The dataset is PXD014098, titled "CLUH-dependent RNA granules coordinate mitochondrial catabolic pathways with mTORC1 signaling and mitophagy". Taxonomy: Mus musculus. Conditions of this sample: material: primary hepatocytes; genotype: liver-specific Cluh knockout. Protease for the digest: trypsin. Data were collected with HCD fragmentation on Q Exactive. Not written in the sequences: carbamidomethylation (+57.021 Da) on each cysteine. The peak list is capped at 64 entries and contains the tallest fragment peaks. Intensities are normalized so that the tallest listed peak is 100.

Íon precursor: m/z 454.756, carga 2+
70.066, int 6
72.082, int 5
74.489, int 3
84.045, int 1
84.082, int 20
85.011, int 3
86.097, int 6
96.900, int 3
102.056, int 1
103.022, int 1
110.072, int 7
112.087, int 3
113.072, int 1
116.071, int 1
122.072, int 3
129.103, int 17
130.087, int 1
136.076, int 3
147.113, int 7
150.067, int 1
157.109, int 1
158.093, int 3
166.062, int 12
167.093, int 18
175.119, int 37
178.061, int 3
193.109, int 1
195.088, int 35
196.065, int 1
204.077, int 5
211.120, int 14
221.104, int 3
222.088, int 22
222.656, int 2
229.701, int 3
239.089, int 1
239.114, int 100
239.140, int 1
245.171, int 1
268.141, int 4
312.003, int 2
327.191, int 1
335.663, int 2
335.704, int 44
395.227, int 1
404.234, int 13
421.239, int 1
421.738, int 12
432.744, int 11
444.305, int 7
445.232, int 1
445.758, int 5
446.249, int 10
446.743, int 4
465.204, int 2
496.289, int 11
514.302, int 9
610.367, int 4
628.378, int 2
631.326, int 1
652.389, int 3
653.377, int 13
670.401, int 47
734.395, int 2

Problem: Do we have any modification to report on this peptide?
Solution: None to report.

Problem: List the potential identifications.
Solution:
#1 THPEIRR	95%

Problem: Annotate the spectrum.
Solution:
  70.066 imm P
  84.045 imm E-H2O
  86.097 imm L/I
  102.056 imm E
  110.072 imm H
  112.087 imm R-NH3
  157.109 y1-H2O
  158.093 y1-NH3
  175.119 y1
  211.120 a2
  221.104 b2-H2O
  239.114 b2
  327.191 y5-NH3 2+
  335.704 y5 2+
  395.227 y6-H2O 2+
  404.234 y6 2+
  444.305 y3
  446.249 p-NH3 2+
  496.289 internal PEIR
  652.389 y5-H2O
  653.377 y5-NH3
  670.401 y5
  734.395 b6

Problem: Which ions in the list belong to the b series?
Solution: b2 and b6.